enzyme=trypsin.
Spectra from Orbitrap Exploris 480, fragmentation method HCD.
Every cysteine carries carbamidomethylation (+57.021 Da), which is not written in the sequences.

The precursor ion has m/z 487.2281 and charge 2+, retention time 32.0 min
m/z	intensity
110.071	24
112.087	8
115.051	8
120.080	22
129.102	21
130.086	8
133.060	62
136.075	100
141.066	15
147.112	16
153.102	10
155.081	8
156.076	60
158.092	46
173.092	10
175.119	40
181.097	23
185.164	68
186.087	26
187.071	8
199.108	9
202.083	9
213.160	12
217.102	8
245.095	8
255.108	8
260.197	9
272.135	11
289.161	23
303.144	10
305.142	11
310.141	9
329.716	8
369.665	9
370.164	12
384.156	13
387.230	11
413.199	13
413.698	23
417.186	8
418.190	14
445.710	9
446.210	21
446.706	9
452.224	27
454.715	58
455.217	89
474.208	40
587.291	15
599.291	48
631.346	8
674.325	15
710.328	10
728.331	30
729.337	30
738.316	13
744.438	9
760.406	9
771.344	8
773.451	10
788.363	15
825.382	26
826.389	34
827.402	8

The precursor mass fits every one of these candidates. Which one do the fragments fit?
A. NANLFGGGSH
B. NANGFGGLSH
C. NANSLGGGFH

C, peptide NANSLGGGFH. Matched b and y ions stand at 4 for A, 4 for B and 8 for C.

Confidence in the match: very high, 99%
Peaks accounted for:
| m/z | ion |
|---|---|
| 110.071 | imm. H |
| 120.080 | imm. F |
| 156.076 | y1 |
| 158.092 | a2 |
| 186.087 | b2 |
| 272.135 | a3 |
| 303.144 | y2 |
| 417.186 | y4 |
| 474.208 | y5 |
| 587.291 | y6 |
| 674.325 | y7 |
| 771.344 | y8-NH3 |
| 788.363 | y8 |